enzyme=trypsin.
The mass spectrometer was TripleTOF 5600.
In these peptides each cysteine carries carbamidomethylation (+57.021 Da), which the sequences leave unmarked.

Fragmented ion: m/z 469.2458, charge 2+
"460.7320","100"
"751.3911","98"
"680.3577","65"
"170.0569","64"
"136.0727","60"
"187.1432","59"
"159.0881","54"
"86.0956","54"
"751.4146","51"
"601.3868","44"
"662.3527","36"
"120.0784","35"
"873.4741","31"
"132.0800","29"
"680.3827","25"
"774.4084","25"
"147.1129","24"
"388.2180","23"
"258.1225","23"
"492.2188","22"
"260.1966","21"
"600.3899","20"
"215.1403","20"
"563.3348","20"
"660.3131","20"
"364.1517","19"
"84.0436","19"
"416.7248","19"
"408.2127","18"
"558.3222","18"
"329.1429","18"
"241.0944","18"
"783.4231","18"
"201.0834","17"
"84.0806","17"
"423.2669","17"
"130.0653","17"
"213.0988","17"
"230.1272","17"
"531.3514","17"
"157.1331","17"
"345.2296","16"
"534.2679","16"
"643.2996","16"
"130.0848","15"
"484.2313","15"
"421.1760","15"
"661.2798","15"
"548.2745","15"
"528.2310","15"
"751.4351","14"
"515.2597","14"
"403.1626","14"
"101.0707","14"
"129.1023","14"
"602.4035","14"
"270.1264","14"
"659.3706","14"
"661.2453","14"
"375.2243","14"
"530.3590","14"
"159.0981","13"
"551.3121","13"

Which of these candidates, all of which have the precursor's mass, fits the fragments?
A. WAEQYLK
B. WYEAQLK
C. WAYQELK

The answer is WAEQYLK, option A. Ion types: b and y; matched: 7 for A, 3 for B and 5 for C.

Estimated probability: 0.90
Peak identities: 147.11 [y1]; 260.20 [y2]; 423.27 [y3]; 551.31 [y4]; 680.36 [y5]; 751.39 [y6]; 258.12 [b2]; 129.10 [y1-H2O]; 130.08 [y1-NH3]; 662.35 [y5-H2O]; 230.13 [a2]; 460.73 [parent-NH3²⁺]; 329.14 [int AEQ]; 84.04 [imm(E-H2O)]; 84.08 [imm(K-NH3)]; 86.10 [imm(L/I)]; 101.07 [imm(Q)]